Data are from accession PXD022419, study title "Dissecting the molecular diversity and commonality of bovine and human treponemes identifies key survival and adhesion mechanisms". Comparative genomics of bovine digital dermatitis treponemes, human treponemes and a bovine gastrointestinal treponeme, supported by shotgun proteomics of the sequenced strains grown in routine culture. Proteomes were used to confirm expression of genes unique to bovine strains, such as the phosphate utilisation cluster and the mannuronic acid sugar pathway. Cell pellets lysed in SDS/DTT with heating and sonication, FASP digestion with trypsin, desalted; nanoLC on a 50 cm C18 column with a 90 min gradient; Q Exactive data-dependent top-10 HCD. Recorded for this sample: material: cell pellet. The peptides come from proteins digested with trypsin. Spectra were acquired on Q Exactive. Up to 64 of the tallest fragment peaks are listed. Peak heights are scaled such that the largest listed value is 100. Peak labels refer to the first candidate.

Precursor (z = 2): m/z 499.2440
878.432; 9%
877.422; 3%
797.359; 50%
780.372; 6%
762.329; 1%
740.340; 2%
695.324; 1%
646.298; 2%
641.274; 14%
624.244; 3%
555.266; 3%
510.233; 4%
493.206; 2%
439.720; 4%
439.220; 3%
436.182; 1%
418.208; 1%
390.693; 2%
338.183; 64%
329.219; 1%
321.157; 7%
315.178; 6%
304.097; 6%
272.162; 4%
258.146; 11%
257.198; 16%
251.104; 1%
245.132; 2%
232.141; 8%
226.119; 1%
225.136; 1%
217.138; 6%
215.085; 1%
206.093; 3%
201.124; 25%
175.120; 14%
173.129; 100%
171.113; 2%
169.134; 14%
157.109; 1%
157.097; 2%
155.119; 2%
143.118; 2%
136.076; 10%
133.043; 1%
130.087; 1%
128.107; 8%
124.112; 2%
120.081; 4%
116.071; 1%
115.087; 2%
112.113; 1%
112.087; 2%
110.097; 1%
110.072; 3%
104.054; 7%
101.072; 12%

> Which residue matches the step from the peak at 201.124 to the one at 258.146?
Here the gap is 57.022, a match for glycine (G) with its residue mass of 57.021.

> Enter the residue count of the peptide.
The peptide is 9 residues long.

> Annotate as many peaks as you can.
y1 175.120
y2 338.183
y4 510.233
y5 641.274
y6 740.340
y7 797.359
b2 201.124
b3 258.146
y1-H2O 157.109
y2-NH3 321.157
y3-NH3 436.182
y4-NH3 493.206
y5-NH3 624.244
a2 173.129
internal VG 157.097
internal MGD 304.097
imm M 104.054
imm R-NH3 112.087
imm Y 136.076

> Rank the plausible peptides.
#1 TVGVMGDYR (almost certain)

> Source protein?
GMP synthase [glutamine-hydrolyzing] (guaA, A0AAE6M8Q4, Treponema phagedenis), residues 442 to 450 (other genes whose proteins hold it: 1).

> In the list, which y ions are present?
y1, y2, y4, y5, y6 and y7.

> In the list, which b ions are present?
b2 and b3.

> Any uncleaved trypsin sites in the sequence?
Count: 0.